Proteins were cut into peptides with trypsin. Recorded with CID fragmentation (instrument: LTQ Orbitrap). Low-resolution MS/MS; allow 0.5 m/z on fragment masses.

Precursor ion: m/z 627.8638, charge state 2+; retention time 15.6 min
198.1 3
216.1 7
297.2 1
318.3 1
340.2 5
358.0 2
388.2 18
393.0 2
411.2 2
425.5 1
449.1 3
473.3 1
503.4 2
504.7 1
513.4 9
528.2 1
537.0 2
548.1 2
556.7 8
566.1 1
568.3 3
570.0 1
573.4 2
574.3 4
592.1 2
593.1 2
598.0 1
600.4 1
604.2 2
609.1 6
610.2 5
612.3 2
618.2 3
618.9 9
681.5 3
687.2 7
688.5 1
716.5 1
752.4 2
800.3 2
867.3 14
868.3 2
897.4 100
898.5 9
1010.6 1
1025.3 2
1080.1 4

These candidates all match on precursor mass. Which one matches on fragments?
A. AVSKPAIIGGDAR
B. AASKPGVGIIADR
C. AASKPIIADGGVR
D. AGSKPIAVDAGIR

C; AASKPIIADGGVR. How many b and y ions does each candidate match? 2 for A, 9 for B, 17 for C and 3 for D.

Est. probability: 99%
Fragment assignments: [(897.4, "y9"), (388.2, "y4"), (867.3, "b9"), (898.5, "y9 iso1"), (513.4, "y10^2"), (618.9, "precursor-H2O^2"), (556.7, "y11^2"), (687.2, "y7"), (340.2, "b4-H2O"), (574.3, "y6"), (568.3, "b6"), (681.5, "b7"), (800.3, "y8"), (503.4, "y5"), (358.0, "b4"), (868.3, "b9 iso1")]